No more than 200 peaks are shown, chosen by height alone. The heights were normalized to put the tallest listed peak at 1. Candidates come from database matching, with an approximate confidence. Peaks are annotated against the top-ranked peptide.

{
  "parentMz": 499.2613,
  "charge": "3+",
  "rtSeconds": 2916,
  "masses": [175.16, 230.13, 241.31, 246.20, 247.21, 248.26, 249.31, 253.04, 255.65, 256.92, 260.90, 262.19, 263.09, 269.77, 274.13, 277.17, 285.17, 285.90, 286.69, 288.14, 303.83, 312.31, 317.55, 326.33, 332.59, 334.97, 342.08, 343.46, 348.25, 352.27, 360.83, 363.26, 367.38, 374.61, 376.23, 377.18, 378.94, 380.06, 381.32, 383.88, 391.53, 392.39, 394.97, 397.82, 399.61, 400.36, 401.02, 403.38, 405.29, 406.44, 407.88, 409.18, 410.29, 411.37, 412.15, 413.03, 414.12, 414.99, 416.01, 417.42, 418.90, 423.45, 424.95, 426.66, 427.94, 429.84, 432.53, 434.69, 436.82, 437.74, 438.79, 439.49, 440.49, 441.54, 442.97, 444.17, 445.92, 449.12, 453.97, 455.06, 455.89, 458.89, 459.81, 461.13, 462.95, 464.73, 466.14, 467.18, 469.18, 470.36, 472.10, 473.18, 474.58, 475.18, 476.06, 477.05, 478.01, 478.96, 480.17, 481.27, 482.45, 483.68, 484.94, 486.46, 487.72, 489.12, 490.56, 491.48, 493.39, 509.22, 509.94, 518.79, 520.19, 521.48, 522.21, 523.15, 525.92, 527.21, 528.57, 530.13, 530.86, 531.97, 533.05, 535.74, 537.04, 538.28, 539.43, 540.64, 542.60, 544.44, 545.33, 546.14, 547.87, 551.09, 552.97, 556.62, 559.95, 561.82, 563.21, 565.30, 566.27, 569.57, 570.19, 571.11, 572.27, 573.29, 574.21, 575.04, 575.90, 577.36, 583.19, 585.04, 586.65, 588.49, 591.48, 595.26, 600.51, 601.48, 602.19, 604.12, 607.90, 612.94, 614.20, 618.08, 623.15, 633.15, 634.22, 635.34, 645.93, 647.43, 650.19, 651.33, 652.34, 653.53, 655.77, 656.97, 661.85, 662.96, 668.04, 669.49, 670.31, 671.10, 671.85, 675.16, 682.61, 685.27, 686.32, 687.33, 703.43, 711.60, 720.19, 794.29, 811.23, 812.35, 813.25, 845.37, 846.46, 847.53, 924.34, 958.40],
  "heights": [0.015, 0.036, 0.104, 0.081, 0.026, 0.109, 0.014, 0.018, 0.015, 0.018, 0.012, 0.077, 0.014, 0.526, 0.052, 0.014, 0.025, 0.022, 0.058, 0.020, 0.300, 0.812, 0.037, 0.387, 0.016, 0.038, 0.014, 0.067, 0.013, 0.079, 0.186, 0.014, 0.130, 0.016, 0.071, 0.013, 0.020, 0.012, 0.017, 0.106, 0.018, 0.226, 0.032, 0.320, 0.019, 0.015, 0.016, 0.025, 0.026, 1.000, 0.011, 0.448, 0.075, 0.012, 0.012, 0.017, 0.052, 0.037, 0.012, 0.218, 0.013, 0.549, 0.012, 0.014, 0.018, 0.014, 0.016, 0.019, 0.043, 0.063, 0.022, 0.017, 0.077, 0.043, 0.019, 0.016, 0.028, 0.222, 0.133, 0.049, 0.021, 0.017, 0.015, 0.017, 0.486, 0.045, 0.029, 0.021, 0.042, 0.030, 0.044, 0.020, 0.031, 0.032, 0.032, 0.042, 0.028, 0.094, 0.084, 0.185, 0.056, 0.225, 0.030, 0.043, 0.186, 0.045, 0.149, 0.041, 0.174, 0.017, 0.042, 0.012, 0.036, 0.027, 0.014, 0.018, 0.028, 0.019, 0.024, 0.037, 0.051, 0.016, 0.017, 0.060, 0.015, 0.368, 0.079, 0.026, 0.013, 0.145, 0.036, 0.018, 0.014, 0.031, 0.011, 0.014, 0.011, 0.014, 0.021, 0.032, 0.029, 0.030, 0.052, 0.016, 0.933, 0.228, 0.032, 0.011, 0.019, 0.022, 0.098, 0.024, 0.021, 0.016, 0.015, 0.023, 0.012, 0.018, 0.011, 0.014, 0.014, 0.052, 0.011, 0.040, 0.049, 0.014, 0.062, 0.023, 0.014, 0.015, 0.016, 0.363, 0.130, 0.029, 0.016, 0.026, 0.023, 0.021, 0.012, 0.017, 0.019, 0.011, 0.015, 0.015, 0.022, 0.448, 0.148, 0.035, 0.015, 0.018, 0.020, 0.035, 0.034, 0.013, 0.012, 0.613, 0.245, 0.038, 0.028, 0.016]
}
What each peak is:
- y_2, 262.19
- y_3, 409.18
- y_4, 572.27
- y_5, 685.27
- y_6, 845.37
- y_6^2, 423.45
- b_2, 481.27
- b_2^2, 241.31
- b_3, 538.28
- b_3^2, 269.77
- b_4, 651.33
- b_4^2, 326.33
- b_5^2, 406.44
- b_6^2, 462.95
- b_7^2, 544.44
- b_6-H2O^2, 453.97
- precursor-H2O^3, 493.39
- y_3 13C, 410.29
- b_2 13C, 482.45
- b_3 13C, 539.43
- y_4 13C, 573.29
- b_4 13C, 652.34
- y_5 13C, 686.32
- y_6 13C, 846.46
Likeliest peptide: (+229.16)-HNGIC(+57.02)IYFSR (prob. 0.99)
PTMs: a TMT 6/10/11-plex tag on the N-terminus and carbamidomethylation on C5 | Chemical formula: C64[13C]4H103N18[15N]O17S | Cleavages seen: 7 of 9 | From protein: Nuclear pore complex protein Nup155 (NUP155, O75694) | Location: 663-672 | Neutral mass: 1494.762 Da

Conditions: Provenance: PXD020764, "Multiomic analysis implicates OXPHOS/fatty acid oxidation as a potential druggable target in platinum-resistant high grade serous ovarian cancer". The analysed material came from Homo sapiens. The enzyme used for digestion was trypsin. Spectra were acquired by CID fragmentation; the instrument was Orbitrap Fusion. MS2 resolution: low (0.5 m/z tolerance).